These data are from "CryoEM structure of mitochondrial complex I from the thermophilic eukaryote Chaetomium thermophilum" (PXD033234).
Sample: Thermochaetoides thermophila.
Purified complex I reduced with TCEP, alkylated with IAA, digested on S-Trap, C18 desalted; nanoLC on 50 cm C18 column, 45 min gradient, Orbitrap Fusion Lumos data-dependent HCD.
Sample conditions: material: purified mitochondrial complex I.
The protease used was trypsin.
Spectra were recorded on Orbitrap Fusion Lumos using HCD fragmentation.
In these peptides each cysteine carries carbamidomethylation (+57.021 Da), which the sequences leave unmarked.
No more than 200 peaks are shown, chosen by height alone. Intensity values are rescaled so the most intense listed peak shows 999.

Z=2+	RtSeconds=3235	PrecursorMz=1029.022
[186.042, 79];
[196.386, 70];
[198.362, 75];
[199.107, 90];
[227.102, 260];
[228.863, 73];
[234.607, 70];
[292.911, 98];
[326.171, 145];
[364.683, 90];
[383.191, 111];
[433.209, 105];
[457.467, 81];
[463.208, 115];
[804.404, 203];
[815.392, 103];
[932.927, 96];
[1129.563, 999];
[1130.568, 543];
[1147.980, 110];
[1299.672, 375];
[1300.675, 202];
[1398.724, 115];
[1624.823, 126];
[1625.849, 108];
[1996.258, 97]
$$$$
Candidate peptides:
1. GLFDPEVGIPLDLVEQCR - 0.90
Modifications: only the fixed ones; Chemical formula: C91H145N23O29S; Share of listed intensity explained: 77%; Cleavages seen: 7 of 17; Protein match: AB hydrolase-1 domain-containing protein (CTHT_0024670, G0S5L4); Species: Chaetomium thermophilum; Observed mass: 2056.029 Da; Residues whose order the peaks leave open: G1-D4, P5-E6, P10-D12, L13-E15, Q16-R18
Peak identities: 463.208 y3, 804.404 y6, 1129.563 y9, 1299.672 y11, 1398.724 y12, 1624.823 y14, 433.209 b4, 815.392 b8, 199.107 internal PE-28, 227.102 internal PE, 326.171 internal PEV, 383.191 internal PEVG, 1130.568 y9 M+1, 1300.675 y11 M+1